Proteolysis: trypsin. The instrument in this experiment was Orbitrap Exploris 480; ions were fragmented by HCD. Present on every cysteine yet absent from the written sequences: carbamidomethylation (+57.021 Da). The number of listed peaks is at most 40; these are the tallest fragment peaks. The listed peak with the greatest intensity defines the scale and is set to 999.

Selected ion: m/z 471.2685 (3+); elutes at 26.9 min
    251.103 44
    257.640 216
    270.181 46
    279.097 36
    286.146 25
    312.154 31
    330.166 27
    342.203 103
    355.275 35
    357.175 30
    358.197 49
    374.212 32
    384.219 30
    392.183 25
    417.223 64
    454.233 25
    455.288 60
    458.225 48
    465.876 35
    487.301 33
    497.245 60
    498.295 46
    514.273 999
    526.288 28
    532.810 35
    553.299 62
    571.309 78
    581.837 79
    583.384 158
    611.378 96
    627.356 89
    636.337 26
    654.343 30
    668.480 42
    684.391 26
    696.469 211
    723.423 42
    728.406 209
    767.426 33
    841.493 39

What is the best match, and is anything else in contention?
AAVDTLITIPNQR
Posterior probability: 99%

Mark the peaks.
257.640 y4++ | 312.154 internal DTL-H2O | 330.166 internal DTL | 357.175 b4+ | 417.223 y3+ | 458.225 b5+ | 497.245 y4-NH3+ | 514.273 y4+ | 553.299 b6-H2O+ | 571.309 b6+ | 627.356 y5+ | 684.391 b7+ | 728.406 y6+ | 767.426 b8-H2O+ | 841.493 y7+
Another precursor seems to contribute: LLDYIVPDKVHVIAAGR/4 at m/z 470.53, with 342.203 b3+ | 374.212 y4+ | 487.301 y5+ | 723.423 y7+